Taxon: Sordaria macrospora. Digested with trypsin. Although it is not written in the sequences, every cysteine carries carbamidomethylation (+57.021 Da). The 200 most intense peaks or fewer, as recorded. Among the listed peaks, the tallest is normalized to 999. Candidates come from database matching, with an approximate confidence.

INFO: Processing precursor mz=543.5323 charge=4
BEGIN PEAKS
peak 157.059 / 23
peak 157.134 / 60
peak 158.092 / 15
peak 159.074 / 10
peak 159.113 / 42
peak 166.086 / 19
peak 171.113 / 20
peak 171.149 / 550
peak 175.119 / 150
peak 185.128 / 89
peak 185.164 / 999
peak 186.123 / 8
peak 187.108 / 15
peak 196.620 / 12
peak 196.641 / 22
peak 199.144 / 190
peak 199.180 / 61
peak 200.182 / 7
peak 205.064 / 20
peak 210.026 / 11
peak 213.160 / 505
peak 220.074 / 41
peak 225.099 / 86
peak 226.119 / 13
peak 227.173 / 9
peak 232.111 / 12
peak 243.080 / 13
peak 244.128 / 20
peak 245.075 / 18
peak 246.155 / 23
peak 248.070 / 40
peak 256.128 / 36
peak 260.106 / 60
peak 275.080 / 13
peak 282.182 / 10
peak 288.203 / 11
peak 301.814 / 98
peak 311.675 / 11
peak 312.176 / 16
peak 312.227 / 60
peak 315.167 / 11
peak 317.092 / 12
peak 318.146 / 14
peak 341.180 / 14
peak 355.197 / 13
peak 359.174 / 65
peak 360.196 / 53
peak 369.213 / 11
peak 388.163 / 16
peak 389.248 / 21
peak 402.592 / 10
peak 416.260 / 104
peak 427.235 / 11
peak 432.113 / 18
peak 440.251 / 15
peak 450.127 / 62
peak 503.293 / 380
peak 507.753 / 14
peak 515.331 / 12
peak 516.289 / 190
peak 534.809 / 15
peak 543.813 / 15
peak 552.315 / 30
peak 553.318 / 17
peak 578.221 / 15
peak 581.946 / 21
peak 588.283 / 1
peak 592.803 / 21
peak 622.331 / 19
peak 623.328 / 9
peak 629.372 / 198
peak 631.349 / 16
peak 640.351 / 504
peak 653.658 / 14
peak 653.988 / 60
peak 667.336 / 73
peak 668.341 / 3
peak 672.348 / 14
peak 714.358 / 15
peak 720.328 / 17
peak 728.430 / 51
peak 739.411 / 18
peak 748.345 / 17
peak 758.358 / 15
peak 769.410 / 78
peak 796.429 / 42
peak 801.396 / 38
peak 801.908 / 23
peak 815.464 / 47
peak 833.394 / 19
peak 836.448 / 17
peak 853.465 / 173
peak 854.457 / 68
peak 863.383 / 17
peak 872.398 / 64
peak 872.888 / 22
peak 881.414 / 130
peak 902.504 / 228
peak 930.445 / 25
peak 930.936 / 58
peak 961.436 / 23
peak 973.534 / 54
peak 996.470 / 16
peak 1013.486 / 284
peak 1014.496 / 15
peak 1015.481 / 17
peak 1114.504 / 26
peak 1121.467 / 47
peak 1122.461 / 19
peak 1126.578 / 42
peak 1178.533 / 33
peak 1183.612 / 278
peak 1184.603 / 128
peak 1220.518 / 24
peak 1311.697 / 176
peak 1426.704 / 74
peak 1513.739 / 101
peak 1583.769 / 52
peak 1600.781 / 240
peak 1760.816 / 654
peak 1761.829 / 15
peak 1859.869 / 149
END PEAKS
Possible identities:
1) LVVVCSSDKGLCGGVHSGLAR, probability 0.99
Modified residues: only the fixed ones
Formula: C90H155N29O29S2
Matched intensity: 66%
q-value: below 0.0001
Source protein: ATP synthase subunit gamma (SMACR_04615, A0A8S9A2K9)
Residues: 96-116
Order taken from the database: L1-V2, K9-G10, G18-L19
Annotated peaks: [(175.119, "y1"), (246.155, "y2"), (416.260, "y4"), (503.293, "y5"), (640.351, "y6"), (739.411, "y7"), (853.465, "y9"), (427.235, "y9^2"), (1013.486, "y10"), (1126.578, "y11"), (1311.697, "y13"), (1426.704, "y14"), (1513.739, "y15"), (1600.781, "y16"), (1760.816, "y17"), (1859.869, "y18"), (930.445, "y18^2"), (653.658, "y19^3"), (213.160, "b2"), (312.227, "b3"), (158.092, "y1-NH3"), (311.675, "y6-H2O^2"), (996.470, "y10-NH3"), (1583.769, "y16-NH3"), (872.398, "y17-NH3^2"), (185.164, "a2"), (171.113, "int GL"), (171.149, "int VV-CO"), (186.123, "int KG"), (199.144, "int VV"), (220.074, "int CS-CO"), (225.099, "int HS"), (232.111, "int VC-CO"), (244.128, "int DK"), (248.070, "int CS"), (260.106, "int VC"), (275.080, "int CGG"), (359.174, "int VVC"), (388.163, "int GLCG"), (450.127, "int CSSD"), (1014.496, "y10 iso1"), (1761.829, "y17 iso1")]
Another precursor seems to contribute: LASSVLGVGQR, charge 2, m/z 543.82; its peaks: b2 185.128, y3 360.196, y5 516.289, y6 629.372, y9 902.504